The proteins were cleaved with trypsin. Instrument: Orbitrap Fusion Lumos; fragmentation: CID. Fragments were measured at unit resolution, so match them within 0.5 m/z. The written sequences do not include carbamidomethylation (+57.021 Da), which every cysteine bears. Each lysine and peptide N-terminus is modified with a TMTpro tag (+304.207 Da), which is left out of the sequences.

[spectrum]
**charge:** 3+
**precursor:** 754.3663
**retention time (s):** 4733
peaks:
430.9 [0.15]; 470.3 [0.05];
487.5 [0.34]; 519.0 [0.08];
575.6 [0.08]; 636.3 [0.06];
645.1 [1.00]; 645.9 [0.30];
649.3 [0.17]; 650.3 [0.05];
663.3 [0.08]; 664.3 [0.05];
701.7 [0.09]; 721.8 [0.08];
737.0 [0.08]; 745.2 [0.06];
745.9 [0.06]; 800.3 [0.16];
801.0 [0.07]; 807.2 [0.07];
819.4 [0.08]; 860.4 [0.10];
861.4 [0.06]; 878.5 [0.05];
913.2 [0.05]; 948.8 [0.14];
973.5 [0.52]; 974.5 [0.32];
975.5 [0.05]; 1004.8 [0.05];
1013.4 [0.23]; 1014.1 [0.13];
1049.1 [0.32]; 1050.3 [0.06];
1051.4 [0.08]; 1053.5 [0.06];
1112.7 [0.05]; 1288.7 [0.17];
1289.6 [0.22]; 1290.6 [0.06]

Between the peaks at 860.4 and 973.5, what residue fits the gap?
gap=113.1; residue=leucine or isoleucine (L/I); residue mass=113.1

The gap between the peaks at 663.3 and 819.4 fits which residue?
The difference is 156.1, which corresponds to arginine (R), residue mass 156.1.

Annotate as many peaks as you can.
663.3 → y6+
819.4 → y7+
1288.7 → y11+
645.1 → y11++
701.7 → y12++
649.3 → b3+
860.4 → b5+
430.9 → b5++
973.5 → b6+
487.5 → b6++
721.8 → b10++
800.3 → b11++
948.8 → b14++
1013.4 → b15++
1053.5 → b7-NH3+
575.6 → b8-H2O++
650.3 → b3+ 13C
861.4 → b5+ 13C
974.5 → b6+ 13C

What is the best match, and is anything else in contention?
1. DDNPNLPPFQRPEAEAM[Oxidation] - 0.98

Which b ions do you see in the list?
b3, b5, b6, b10, b11, b14 and b15.

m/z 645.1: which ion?
You are looking at y11++ at m/z 645.1, which corresponds to the last 11 residues (PPFQRPEAEAM), charge 2+.

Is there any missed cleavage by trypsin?
Count: 0.